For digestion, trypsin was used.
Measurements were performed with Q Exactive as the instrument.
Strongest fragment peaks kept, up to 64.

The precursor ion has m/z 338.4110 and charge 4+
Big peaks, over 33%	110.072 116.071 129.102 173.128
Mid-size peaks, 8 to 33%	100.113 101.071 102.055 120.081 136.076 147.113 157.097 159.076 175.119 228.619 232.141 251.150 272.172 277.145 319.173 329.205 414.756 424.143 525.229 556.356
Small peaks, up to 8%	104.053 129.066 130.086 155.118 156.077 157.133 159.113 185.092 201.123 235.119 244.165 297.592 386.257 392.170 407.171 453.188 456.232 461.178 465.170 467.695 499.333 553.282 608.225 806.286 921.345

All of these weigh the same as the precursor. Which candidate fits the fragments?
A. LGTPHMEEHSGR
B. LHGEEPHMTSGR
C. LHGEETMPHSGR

C fits best. Match counts for b and y ions: 5 for A, 4 for B and 8 for C.

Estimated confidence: high
Annotation: 175.119 -> y1, 232.141 -> y2, 319.173 -> y3, 456.232 -> y4, 228.619 -> y4++, 553.282 -> y5, 277.145 -> y5++, 251.150 -> b2, 102.055 -> imm(E), 104.053 -> imm(M), 110.072 -> imm(H)